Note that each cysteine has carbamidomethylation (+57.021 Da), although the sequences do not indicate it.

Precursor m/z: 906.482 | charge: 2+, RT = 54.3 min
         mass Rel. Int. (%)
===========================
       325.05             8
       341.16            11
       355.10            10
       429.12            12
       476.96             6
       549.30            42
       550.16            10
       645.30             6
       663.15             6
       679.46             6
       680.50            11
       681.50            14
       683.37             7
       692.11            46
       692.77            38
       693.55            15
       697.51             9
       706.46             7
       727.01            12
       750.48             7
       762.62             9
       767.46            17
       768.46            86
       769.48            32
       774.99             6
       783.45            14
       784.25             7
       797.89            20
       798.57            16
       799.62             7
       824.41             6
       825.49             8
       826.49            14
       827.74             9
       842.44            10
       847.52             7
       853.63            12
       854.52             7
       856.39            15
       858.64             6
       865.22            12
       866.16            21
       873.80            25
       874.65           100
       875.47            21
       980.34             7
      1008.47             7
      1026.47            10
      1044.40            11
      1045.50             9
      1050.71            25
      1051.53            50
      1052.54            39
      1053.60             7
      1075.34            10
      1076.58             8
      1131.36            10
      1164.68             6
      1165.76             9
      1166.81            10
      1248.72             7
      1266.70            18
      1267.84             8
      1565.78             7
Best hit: VM[+15.9949]LGETNPADSK[+4.0251]PGTIR[+6.0201]
Estimated confidence: 99%
Alternatives: none found
Calculated mass: 1810.9492 Da
Bond coverage: 8 of 16
Precursor neutral mass: 1810.949 Da
Order not fixed by the main ion series: V1-M2, G4-E5, P8-D10, P13-R17
Peak identities:
mz,ion
549.30,y5
681.50,y6
768.46,y7
1051.53,y10
1165.76,y11
1266.70,y12
727.01,y14(2+)
1565.78,y15
783.45,y15(2+)
1044.40,b10
1131.36,b11
750.48,y7-H2O
1248.72,y12-H2O
1026.47,b10-H2O
550.16,y5 M+1
769.48,y7 M+1
1045.50,b10 M+1
1052.54,y10 M+1
1267.84,y12 M+1

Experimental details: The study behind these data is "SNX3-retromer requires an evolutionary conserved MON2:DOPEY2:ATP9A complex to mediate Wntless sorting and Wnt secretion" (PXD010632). Taxonomy: Homo sapiens. Cleavage enzyme: trypsin. Instrument: LTQ Orbitrap Velos; fragmentation: CID. Low-resolution MS/MS; allow 0.5 m/z on fragment masses.